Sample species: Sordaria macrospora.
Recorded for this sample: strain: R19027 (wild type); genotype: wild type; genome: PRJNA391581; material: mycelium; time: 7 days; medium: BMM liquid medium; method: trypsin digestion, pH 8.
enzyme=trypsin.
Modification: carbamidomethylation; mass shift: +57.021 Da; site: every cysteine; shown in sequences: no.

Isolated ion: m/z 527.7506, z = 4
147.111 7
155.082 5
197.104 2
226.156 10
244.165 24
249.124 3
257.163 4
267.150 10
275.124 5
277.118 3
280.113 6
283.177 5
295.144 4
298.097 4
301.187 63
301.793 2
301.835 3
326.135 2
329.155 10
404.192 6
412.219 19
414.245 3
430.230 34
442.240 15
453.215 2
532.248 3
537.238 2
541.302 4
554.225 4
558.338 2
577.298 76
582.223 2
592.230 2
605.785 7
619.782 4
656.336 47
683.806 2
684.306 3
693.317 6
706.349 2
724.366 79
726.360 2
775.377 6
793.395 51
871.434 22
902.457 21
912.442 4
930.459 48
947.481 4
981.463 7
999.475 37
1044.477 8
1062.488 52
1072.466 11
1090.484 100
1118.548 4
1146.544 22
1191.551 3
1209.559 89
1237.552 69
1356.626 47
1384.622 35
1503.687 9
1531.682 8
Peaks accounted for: 147.111 y1 +K, 244.165 y2 +P, 301.187 y3 +G, 430.230 y4 +E, 577.298 y5 +F, 724.366 y6 +F, 871.434 y7 +F, 329.155 b3 +GRD, 442.240 b4 +L, 656.336 b6 +VD, 793.395 b7 +H, 930.459 b8 +H, 1090.484 b9 +C, 1237.552 b10 +F, 1384.622 b11 +F, 1531.682 b12 +F, 226.156 y2-H2O, 283.177 y3-H2O, 412.219 y4-H2O, 706.349 y6-H2O, 197.104 b2-NH3, 775.377 b7-H2O, 912.442 b8-H2O, 1072.466 b9-H2O, 683.806 b11-H2O^2, 684.306 b11-NH3^2, 414.245 a4, 902.457 a8, 1062.488 a9, 1209.559 a10, 1356.626 a11, 1503.687 a12, 155.082 int GP, 249.124 int FE-CO, 267.150 int FF-CO, 275.124 int HH, 277.118 int FE, 295.144 int FF, 298.097 int HC, 582.223 int HHCF, 592.230 int HCFF
Putative IDs:
* GRDLVDHHCFFFFEGPK (high, 99%)
Theoretical neutral mass: 2106.9734 Da | Mass error: -0.1 ppm | Share of listed intensity explained: 88% | Cleavages seen: 13 of 16 | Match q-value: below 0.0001 | Precursor neutral mass: 2106.973 Da